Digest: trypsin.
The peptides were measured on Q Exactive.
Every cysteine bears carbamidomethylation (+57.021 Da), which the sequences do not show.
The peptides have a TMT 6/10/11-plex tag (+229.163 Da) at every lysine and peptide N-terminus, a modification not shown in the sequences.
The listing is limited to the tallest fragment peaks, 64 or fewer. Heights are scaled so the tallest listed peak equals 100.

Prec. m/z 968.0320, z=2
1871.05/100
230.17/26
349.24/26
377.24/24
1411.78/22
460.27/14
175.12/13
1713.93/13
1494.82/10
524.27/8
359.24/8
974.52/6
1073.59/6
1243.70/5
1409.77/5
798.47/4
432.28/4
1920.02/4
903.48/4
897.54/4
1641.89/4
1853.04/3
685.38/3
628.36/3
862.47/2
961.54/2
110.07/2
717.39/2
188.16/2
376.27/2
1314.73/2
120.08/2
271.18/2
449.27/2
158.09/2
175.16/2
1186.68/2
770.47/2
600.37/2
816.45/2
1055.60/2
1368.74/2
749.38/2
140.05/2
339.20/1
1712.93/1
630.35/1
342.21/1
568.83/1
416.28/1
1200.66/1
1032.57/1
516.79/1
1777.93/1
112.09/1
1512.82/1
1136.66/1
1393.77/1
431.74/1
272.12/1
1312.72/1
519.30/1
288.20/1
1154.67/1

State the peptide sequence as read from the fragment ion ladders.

Charge 2+ and m/z 968.0320 put the neutral mass of the precursor at 1934.049 Da.

y ions read from the C-terminal end; the starting point is water plus a proton (19.018):
y1 175.12: +156.10 = R
y2 288.20: +113.08 = L/I
y3 359.24: +71.04 = A
y? 630.35: +271.11 = tentatively D + R, order unknown
y? 717.39: +87.04 = S
y? 816.45: +99.06 = V
y? 903.48: +87.03 = S
y? 974.52: +71.04 = A
y? 1073.59: +99.07 = V
y? 1186.68: +113.09 = L/I
y? 1243.70: +57.02 = G
y? 1314.73: +71.03 = A
y? 1411.78: +97.05 = P
From the final y ion to the whole peptide (MH+): 523.28 = tentatively F + M(+15.99), or M + Y, after taking off the terminal +229.16, order unknown

From the N-terminus, the b series, with one proton (1.007) as its origin:
b1 377.24: +376.23 = F with the terminal +229.16
b2 524.27: +147.03 = M(+15.99)
b? 749.38: +225.11 = tentatively P + Q, order unknown
b? 862.47: +113.09 = L/I
b? 961.54: +99.07 = V
b? 1032.57: +71.03 = A

The steps fix FM[Oxidation]PAGLVASVS[271.11 Da]ALR, where a mass stands for residues that they leave open. I and L are not distinguished.

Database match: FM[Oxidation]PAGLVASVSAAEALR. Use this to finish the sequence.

Gap 271.11 -> AAE (271.117)
Whole peptide: calculated 1934.050 Da, measured 1934.049.

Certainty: confident, 99%
Identified fragments: [(175.12, "y1"), (288.20, "y2"), (359.24, "y3"), (630.35, "y6"), (717.39, "y7"), (816.45, "y8"), (903.48, "y9"), (974.52, "y10"), (1073.59, "y11"), (1186.68, "y12"), (1243.70, "y13"), (1314.73, "y14"), (1411.78, "y15"), (377.24, "b1"), (524.27, "b2"), (749.38, "b5"), (862.47, "b6"), (961.54, "b7"), (1032.57, "b8"), (158.09, "y1-NH3"), (271.18, "y2-NH3"), (342.21, "y3-NH3"), (1393.77, "y15-H2O"), (1494.82, "y16-CH4SO"), (460.27, "b2-CH4SO"), (628.36, "b4-CH4SO"), (685.38, "b5-CH4SO"), (798.47, "b6-CH4SO"), (897.54, "b7-CH4SO"), (1055.60, "b9-CH4SO"), (1154.67, "b10-CH4SO"), (1200.66, "b10-H2O"), (1512.82, "b14-CH4SO"), (349.24, "a1"), (272.12, "internal AAE"), (339.20, "internal PAGL"), (112.09, "Imm-R-NH3"), (120.08, "Imm-F"), (230.17, "whole tag")]